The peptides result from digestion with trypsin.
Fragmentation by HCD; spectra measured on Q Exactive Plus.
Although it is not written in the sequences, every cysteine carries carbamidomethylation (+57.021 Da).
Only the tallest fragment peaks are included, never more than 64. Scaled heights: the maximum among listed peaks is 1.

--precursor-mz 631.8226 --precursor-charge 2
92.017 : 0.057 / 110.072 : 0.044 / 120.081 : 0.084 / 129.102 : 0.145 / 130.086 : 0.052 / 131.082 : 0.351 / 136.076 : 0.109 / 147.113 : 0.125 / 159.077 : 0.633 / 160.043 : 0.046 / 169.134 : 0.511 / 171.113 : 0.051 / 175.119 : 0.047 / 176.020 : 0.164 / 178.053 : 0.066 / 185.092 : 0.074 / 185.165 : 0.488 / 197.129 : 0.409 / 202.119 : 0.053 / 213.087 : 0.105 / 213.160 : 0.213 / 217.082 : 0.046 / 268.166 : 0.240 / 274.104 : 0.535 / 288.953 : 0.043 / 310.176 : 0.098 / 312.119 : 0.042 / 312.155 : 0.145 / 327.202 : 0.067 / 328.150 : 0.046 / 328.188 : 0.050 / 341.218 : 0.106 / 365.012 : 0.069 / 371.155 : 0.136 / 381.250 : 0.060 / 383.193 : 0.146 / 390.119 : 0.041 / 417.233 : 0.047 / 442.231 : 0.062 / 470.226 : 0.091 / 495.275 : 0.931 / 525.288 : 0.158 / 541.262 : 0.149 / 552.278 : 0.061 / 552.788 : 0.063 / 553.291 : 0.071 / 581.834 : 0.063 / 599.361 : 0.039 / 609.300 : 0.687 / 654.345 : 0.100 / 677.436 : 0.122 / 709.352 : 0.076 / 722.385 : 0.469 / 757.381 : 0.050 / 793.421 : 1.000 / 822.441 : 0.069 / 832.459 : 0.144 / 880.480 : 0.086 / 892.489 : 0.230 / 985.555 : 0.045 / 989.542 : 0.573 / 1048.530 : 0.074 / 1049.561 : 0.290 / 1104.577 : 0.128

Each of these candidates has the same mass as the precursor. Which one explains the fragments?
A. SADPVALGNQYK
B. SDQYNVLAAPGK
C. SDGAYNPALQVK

Pick A, SADPVALGNQYK.

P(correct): 99%
Fragment assignments: {"793.421": "y(7)", "495.275": "y(9)++", "609.300": "y(5)", "159.077": "b(2)", "989.542": "y(9)", "274.104": "b(3)", "169.134": "internal-PV-CO", "722.385": "y(6)", "197.129": "internal-PV", "131.082": "a(2)", "268.166": "internal-PVA", "892.489": "y(8)", "541.262": "b(6)", "383.193": "internal-ADPV", "129.102": "y(1)-H2O", "312.155": "internal-DPV", "371.155": "b(4)", "1104.577": "y(10)", "147.113": "y(1)", "136.076": "immonium Y", "341.218": "internal-VALG", "213.087": "internal-DP", "654.345": "b(7)", "310.176": "y(2)", "470.226": "b(5)", "185.092": "internal-DP-CO", "553.291": "y(10)++ M+1", "552.788": "y(10)++", "442.231": "a(5)", "552.278": "y(4)", "381.250": "internal-PVAL", "130.086": "y(1)-NH3", "171.113": "internal-VA"}